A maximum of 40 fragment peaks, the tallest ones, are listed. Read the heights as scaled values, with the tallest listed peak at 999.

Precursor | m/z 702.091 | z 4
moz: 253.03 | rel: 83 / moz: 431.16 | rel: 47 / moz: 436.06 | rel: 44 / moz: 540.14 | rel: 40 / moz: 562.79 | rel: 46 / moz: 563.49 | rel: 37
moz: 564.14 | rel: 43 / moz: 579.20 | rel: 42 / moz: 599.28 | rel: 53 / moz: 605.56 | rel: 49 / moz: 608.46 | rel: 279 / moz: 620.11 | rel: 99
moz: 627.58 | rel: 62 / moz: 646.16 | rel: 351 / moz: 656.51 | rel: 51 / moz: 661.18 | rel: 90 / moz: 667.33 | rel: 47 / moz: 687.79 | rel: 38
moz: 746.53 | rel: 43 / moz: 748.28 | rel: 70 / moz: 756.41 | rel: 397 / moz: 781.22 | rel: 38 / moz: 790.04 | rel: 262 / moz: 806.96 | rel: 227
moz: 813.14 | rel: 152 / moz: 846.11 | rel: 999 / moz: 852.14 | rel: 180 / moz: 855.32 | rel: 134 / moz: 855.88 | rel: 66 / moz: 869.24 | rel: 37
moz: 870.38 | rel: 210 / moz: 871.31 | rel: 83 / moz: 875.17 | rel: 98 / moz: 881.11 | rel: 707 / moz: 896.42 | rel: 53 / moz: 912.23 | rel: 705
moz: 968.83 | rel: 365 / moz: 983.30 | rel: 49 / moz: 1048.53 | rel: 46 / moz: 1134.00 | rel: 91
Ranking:
1. [TMTpro]-ADQELMTYSHDNIIC[Carbamidomethyl]GITSVSF [probable, 90%]
Mods: a TMTpro tag on the N-terminus and carbamidomethylation on C15; Chemical formula: C115[13C]7H190N28[15N]2O41S2; Matched intensity: 29%; Bond coverage: 7 of 21; Protein match: Guanine nucleotide-binding protein G(I)/G(S)/G(T) subunit beta-1 (Gnb1, P62874); Position in protein: 257-278; Observed mass: 2804.335 Da; Termini: one end was not made by the enzyme
Annotation:
y2	253.03
y5	540.14
y8	870.38
y9	983.30
b4	748.28
b12²⁺	855.32
b13²⁺	912.23
b14²⁺	968.83
b15²⁺	1048.53
b17²⁺	1134.00
y8 M+1	871.31

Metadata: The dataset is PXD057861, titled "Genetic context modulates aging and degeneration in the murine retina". Sampled organism(s): Mus musculus. Sample conditions: material: retina; mixed conditions: nine mouse strains at 4, 12 and 18 months, both sexes, plus pooled carrier channel. The proteins underwent trypsin digestion. Instrument: Orbitrap Eclipse (fragmentation by CID). MS2 resolution: low (0.5 m/z tolerance).